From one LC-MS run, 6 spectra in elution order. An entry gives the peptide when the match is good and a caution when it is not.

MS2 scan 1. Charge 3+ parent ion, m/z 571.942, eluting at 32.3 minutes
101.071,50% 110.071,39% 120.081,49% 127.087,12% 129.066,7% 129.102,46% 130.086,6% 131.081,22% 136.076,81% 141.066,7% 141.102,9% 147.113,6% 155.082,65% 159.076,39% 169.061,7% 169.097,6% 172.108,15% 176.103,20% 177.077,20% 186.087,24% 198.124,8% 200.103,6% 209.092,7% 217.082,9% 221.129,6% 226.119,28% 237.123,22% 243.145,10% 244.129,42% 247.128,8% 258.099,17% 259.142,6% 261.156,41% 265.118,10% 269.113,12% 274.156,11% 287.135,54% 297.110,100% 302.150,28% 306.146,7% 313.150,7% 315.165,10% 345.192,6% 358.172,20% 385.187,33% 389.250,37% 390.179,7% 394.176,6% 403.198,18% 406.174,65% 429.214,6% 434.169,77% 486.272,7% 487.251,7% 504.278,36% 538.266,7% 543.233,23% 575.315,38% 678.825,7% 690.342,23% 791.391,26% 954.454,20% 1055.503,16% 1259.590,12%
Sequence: TGQAPGFTYTDAN(+0.98)KNK
Confidence: firm, 98%
PTMs: deamidation on N13
Calculated monoisotopic mass: 1712.8006 Da
Observed mass: 1712.804 Da
Assignments: imm Q at 101.071, imm F at 120.081, int PG-CO at 127.087, y1-H2O at 129.102, y1-NH3 at 130.086, y2 2+ at 131.081, imm Y at 136.076, b2-H2O at 141.066, int AP-CO at 141.102, y1 at 147.113, int PG at 155.082, b2 at 159.076, int AP at 169.097, int QA-CO at 172.108, int GQ at 186.087, int QA at 200.103, int TD at 217.082, int APG at 226.119, int TY-CO at 237.123, y2-H2O at 243.145, y2-NH3 at 244.129, a3 at 259.142, y2 at 261.156, int TY at 265.118, b3 at 287.135, int PGF at 302.150, int GFT at 306.146, int AN(+0.98)K at 315.165, b4 at 358.172, y3 at 389.250, int PGFT at 403.198, y4-NH3 at 487.251, y4 at 504.278, y5 at 575.315, y12 2+ at 678.825, y6 at 690.342, y7 at 791.391, y8 at 954.454, y9 at 1055.503, y11 at 1259.590

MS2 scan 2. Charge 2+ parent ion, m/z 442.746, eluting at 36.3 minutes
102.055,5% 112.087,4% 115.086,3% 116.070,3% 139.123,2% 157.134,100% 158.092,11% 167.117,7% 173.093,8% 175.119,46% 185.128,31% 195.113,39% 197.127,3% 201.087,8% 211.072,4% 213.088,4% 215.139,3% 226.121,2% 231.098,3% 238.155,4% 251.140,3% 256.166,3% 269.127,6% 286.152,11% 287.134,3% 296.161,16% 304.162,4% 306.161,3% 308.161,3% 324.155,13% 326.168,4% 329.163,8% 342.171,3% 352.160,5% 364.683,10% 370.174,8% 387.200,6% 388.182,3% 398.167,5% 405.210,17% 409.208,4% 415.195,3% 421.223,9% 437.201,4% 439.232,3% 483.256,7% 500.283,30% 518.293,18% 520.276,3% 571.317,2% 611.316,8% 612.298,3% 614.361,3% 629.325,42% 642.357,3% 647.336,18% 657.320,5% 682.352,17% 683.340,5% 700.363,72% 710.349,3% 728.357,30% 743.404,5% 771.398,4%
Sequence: unidentified
Observed mass: 883.477 Da

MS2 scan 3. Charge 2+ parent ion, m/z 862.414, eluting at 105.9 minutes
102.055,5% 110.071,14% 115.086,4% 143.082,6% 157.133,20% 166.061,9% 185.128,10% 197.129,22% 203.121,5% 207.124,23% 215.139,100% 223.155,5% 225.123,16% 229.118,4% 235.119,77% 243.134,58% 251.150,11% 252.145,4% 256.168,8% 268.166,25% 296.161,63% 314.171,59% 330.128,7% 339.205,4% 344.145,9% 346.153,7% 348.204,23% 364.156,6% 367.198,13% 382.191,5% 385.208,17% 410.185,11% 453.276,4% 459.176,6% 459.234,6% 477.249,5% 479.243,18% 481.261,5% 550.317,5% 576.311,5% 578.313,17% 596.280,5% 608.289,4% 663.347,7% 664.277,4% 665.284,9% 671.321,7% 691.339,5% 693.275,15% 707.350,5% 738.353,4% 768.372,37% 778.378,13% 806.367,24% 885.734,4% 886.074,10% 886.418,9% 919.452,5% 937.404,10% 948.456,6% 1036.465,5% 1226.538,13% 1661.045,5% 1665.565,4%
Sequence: ELAAIDDVEPHLMVDG
Confidence: good, 90%
PTMs: none
Calculated monoisotopic mass: 1722.8135 Da
Observed mass: 1722.813 Da
Assignments: a1 at 102.055, imm H at 110.071, int AA-CO at 115.086, int AA at 143.082, int LA-CO at 157.133, int LA at 185.128, int PH-CO at 207.124, a2 at 215.139, int HL-CO at 223.155, b2-H2O at 225.123, int ID at 229.118, int PH at 235.119, b2 at 243.134, int HL at 251.150, int LAA at 256.168, b3-H2O at 296.161, b3 at 314.171, int DDV at 330.128, int IDD at 344.145, int PHL at 348.204, b4-H2O at 367.198, int HLM at 382.191, b4 at 385.208, int DDVE at 459.176, int EPHL at 477.249, int PHLM at 479.243, int HLMV at 481.261, int PHLMV at 578.313, y6 at 671.321, y7 at 768.372, y11 at 1226.538

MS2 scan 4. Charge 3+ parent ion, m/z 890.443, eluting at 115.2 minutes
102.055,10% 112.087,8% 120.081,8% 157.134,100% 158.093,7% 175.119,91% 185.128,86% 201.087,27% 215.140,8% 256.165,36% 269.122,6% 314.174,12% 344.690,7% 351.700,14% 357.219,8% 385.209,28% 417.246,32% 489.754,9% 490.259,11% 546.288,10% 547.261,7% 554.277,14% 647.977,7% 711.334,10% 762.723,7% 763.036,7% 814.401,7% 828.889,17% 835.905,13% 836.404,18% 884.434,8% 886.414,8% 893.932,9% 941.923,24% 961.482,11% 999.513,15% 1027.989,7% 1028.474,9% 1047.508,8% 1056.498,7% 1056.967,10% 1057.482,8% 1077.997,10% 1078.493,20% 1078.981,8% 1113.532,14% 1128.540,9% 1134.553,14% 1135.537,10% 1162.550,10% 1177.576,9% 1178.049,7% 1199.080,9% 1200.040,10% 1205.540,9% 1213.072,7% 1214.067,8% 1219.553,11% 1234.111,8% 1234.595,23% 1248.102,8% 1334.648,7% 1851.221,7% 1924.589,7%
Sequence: no reliable match
Observed mass: 2668.307 Da

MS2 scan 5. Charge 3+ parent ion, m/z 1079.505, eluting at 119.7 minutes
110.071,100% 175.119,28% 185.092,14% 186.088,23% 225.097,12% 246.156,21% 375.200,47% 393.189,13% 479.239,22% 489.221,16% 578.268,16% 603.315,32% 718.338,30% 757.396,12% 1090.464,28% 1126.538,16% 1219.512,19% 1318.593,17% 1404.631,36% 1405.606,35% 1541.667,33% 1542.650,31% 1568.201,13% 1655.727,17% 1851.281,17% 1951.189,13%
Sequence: ANPSHASLYNALQDVLHSVQ(+0.98)GEADDLDEAR
Confidence: good, 85%
PTMs: deamidation on Q20
Calculated monoisotopic mass: 3235.5018 Da
Observed mass: 3235.493 Da
Assignments: imm H at 110.071, y1 at 175.119, int PS at 185.092, b2 at 186.088, int SH at 225.097, y2 at 246.156, y3 at 375.200, int PSHA at 393.189, b5-H2O at 489.221, b6 at 578.268, y5 at 603.315, y6 at 718.338, y10 at 1090.464, b11 at 1126.538, y11 at 1219.512, y12 at 1318.593, y13 at 1405.606, y14 at 1542.650, y15 at 1655.727

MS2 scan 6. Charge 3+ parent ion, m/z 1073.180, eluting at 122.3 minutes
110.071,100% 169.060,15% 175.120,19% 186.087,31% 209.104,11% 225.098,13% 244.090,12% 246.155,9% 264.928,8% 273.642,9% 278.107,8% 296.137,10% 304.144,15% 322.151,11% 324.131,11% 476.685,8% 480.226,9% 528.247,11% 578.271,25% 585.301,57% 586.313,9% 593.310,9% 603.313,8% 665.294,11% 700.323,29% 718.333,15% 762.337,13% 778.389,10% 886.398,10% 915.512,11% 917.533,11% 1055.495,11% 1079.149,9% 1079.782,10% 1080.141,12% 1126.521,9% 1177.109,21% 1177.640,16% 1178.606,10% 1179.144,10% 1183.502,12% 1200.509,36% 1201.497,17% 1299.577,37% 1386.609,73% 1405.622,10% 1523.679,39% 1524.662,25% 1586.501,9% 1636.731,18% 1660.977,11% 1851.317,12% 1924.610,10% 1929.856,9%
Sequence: unidentified
Observed mass: 3216.518 Da

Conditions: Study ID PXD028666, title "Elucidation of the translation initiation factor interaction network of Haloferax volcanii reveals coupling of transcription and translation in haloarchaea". The sample was prepared from Haloferax volcanii. Experimental condition: material: cytoplasmic extract, nickel affinity eluate; extract: His6-tag co-affinity isolation, tryptic digest. Proteins were digested with trypsin. The fragmentation method was HCD, and the measurements were made on LTQ Orbitrap Velos.